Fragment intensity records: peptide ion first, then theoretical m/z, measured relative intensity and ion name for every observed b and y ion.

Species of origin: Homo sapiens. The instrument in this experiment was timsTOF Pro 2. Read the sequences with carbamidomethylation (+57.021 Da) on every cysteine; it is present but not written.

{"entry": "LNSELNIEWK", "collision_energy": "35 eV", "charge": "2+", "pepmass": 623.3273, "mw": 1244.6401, "x": [228.13,333.19,444.21,462.23,557.29,575.32,671.34,689.36,802.45,931.49,1018.52,1132.56], "i": [60,33,48,43,100,46,28,31,72,33,37,28], "label": ["b(2)","y(2)","b(4)","y(3)","b(5)","y(4)","b(6)","y(5)","y(6)","y(7)","y(8)","y(9)"]}

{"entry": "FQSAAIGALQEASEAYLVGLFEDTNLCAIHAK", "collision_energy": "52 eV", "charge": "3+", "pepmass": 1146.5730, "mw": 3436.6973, "x": [276.13,363.17,434.20,468.29,505.24,539.33,618.32,675.35,746.38,794.89,812.44,844.43,859.47,987.53,1018.02,1142.56,1161.58,1187.61,1226.10,1271.60,1346.67,1410.70,1467.24,1474.72,1588.78], "i": [100,23,60,65,67,62,84,49,31,67,35,33,50,92,69,22,48,6,53,56,6,50,55,43,42], "label": ["b(2)","b(3)","b(4)","y(4)","b(5)","y(5)","b(6)","b(7)","b(8)","y(14)(2+)","y(7)","y(15)(2+)","b(9)","b(10)","y(18)(2+)","y(10)","y(21)(2+)","b(12)","y(22)(2+)","y(11)","y(24)(2+)","y(26)(2+)","y(27)(2+)","b(15)","y(14)"]}

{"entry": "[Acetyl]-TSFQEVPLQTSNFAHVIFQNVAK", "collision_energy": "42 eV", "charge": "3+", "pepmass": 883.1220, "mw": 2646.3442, "x": [378.17,431.26,506.22,635.27,694.38,706.39,734.34,737.89,788.42,819.47,831.39,908.99,957.52,971.49,1007.05,1071.57,1273.71,1474.78], "i": [31,26,19,31,32,34,9,30,45,32,35,43,100,17,26,4,31,15], "label": ["b(3)","y(4)","b(4)","b(5)","y(12)(2+)","y(6)","b(6)","y(13)(2+)","y(14)(2+)","y(7)","b(7)","y(16)(2+)","y(17)(2+)","b(17)(2+)","y(18)(2+)","y(19)(2+)","y(11)","y(13)"]}

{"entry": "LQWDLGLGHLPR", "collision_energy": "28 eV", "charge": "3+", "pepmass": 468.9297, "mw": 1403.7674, "x": [261.66,272.17,346.71,375.22,385.26,431.77,489.28,522.31,567.31,579.34,582.32,646.35,692.42,749.44,862.53,977.55,1020.53,1163.63], "i": [31,100,31,32,22,39,35,19,24,58,53,42,38,44,42,45,20,7], "label": ["y(4)(2+)","y(2)","y(6)(2+)","y(7)(2+)","y(3)","y(8)(2+)","y(9)(2+)","y(4)","b(10)(2+)","y(5)","y(10)(2+)","y(11)(2+)","y(6)","y(7)","y(8)","y(9)","b(9)","y(10)"]}

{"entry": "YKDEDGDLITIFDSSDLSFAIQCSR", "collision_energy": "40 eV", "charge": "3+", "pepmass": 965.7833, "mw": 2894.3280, "x": [422.18,550.24,663.32,705.84,734.36,850.39,936.39,968.46,1007.96,1049.48,1081.55,1263.61,1370.64], "i": [67,64,44,79,100,79,16,88,51,42,43,26,35], "label": ["y(3)","y(4)","y(5)","b(12)(2+)","y(6)","b(15)(2+)","b(8)","y(8)","b(18)(2+)","b(9)","y(9)","b(11)","y(12)"]}

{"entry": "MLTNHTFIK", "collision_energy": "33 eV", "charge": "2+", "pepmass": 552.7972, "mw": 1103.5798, "x": [260.20,407.27,460.22,508.31,645.37,698.33,759.41,845.40,860.46,973.55], "i": [21,73,73,54,55,40,81,72,100,62], "label": ["y(2)","y(3)","b(4)","y(4)","y(5)","b(6)","y(6)","b(7)","y(7)","y(8)"]}

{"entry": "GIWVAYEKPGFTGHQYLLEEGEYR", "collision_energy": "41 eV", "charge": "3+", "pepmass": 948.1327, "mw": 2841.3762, "x": [338.18,357.19,456.26,524.25,527.30,690.36,772.39,819.40,836.42,895.42,917.95,947.50,948.45,974.49,1008.50,1031.03,1158.55,1160.08,1171.56,1194.07,1243.60,1336.64,1436.68], "i": [18,33,18,19,18,18,28,16,17,43,24,19,100,16,7,21,15,30,23,20,40,17,29], "label": ["y(2)","b(3)","b(4)","y(4)","b(5)","b(6)","b(14)(2+)","b(7)","b(15)(2+)","y(7)","b(16)(2+)","b(8)","y(16)(2+)","b(17)(2+)","y(8)","b(18)(2+)","y(19)(2+)","b(20)(2+)","y(9)","y(20)(2+)","y(21)(2+)","y(22)(2+)","y(11)"]}